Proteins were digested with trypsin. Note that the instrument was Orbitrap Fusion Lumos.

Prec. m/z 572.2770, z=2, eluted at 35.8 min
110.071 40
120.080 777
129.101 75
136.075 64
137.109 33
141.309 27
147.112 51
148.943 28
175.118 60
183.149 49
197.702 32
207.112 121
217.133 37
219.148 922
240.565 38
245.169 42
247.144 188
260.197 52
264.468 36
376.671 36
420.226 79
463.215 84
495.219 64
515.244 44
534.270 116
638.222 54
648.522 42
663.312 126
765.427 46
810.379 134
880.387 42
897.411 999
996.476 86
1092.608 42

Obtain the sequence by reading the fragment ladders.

The precursor at m/z 572.2770 with charge 2+ has a neutral mass of 1142.539 Da.

We read the y series from the C-terminus, starting from water plus a proton (19.018):
y1 147.112: +128.094 = K
y2 260.197: +113.085 = L/I
y3 420.226: +160.029 = C(+57.02)
y4 534.270: +114.044 = N
y5 663.312: +129.042 = E
y6 810.379: +147.067 = F
y7 897.411: +87.032 = S
y8 996.476: +99.065 = V
MH+ exceeds the last y ion by 147.07, corresponding to F

Peptide match FVSFENC[Carbamidomethyl]LK; calc. mass 1142.543 Da. Caveat: nothing in these steps tells L from I.

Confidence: confident, 99%
Peak labels: 147.112: y1 | 260.197: y2 | 420.226: y3 | 534.270: y4 | 663.312: y5 | 810.379: y6 | 897.411: y7 | 996.476: y8 | 247.144: b2 | 129.101: y1-H2O | 880.387: y7-NH3 | 219.148: a2 | 463.215: internal VSFE | 120.080: imm(F)